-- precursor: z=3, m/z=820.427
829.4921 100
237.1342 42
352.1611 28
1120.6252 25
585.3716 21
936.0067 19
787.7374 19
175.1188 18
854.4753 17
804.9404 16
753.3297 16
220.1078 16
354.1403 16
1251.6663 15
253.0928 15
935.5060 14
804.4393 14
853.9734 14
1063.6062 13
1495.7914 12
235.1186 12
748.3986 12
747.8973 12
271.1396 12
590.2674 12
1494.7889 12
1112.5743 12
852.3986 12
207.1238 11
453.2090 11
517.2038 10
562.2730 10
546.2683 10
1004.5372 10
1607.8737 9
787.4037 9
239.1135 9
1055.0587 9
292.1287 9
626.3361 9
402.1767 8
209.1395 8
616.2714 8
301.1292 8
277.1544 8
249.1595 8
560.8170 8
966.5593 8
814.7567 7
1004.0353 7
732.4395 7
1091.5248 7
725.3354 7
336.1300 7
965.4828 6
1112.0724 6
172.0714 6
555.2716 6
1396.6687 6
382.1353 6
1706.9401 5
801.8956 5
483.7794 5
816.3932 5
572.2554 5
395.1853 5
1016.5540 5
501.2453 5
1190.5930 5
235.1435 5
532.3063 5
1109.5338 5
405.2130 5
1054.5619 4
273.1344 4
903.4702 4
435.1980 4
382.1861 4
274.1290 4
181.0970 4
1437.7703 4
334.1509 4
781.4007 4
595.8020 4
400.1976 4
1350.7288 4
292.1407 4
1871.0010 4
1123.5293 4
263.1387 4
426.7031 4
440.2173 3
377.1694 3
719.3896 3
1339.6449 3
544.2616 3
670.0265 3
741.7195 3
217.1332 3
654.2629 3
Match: VHDTHYVLGSVMGPHPFPTIVR, 99%
PTMs: none
Chemical formula: C113H171N31O29S
Matched intensity: 86%
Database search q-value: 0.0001
Measured neutral mass: 2458.259 Da
Residues whose order the peaks leave open: P18-V21
Peak assignments:
| m/z | ion |
|---|---|
| 175.1188 | y1 |
| 585.3716 | y5 |
| 732.4395 | y6 |
| 829.4921 | y7 |
| 966.5593 | y8 |
| 483.7794 | y8 2+ |
| 1063.6062 | y9 |
| 532.3063 | y9 2+ |
| 1120.6252 | y10 |
| 560.8170 | y10 2+ |
| 1251.6663 | y11 |
| 626.3361 | y11 2+ |
| 1350.7288 | y12 |
| 1437.7703 | y13 |
| 719.3896 | y13 2+ |
| 1494.7889 | y14 |
| 747.8973 | y14 2+ |
| 1607.8737 | y15 |
| 804.4393 | y15 2+ |
| 1706.9401 | y16 |
| 853.9734 | y16 2+ |
| 935.5060 | y17 2+ |
| 1004.0353 | y18 2+ |
| 1054.5619 | y19 2+ |
| 1112.0724 | y20 2+ |
| 741.7195 | y20 3+ |
| 787.4037 | y21 3+ |
| 237.1342 | b2 |
| 352.1611 | b3 |
| 453.2090 | b4 |
| 590.2674 | b5 |
| 753.3297 | b6 |
| 377.1694 | b6 2+ |
| 852.3986 | b7 |
| 426.7031 | b7 2+ |
| 965.4828 | b8 |
| 1109.5338 | b10 |
| 555.2716 | b10 2+ |
| 1339.6449 | b12 |
| 1396.6687 | b13 |
| 334.1509 | b3-H2O |
| 435.1980 | b4-H2O |
| 572.2554 | b5-H2O |
| 1091.5248 | b10-H2O |
| 546.2683 | b10-H2O 2+ |
| 1190.5930 | b11-H2O |
| 595.8020 | b11-H2O 2+ |
| 209.1395 | a2 |
| 562.2730 | a5 |
| 725.3354 | a6 |
| 814.7567 | prec-NH3 3+ |
| 207.1238 | internal PH-CO |
| 235.1186 | internal PH |
| 235.1435 | internal YV-CO |
| 239.1135 | internal TH |
| 253.0928 | internal HD |
| 263.1387 | internal YV |
| 273.1344 | internal HY-CO |
| 292.1407 | internal GPH |
| 301.1292 | internal HY |
| 336.1300 | internal HDT-H2O |
| 354.1403 | internal HDT |
| 382.1861 | internal HPF |
| 400.1976 | internal HYV |
| 402.1767 | internal THY |
| 501.2453 | internal THYV |
| 517.2038 | internal DTHY |
| 748.3986 | y14 2+ isotope |
| 787.7374 | y21 3+ isotope |
| 804.9404 | y15 2+ isotope |
| 854.4753 | y16 2+ isotope |
| 936.0067 | y17 2+ isotope |
| 1004.5372 | y18 2+ isotope |
| 1055.0587 | y19 2+ isotope |
| 1112.5743 | y20 2+ isotope |
| 1495.7914 | y14 isotope |

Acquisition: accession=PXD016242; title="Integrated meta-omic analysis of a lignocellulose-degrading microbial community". The sample: organism: SEM1b microbial consortium (Ruminiclostridium thermocellum, Coprothermobacter proteolyticus, Methanothermobacter thermautotrophicus and others); material: cells from culture; medium: spruce cellulose medium; time: 13 h. The enzyme used for digestion was trypsin. Fragmentation by HCD; spectra measured on Q Exactive.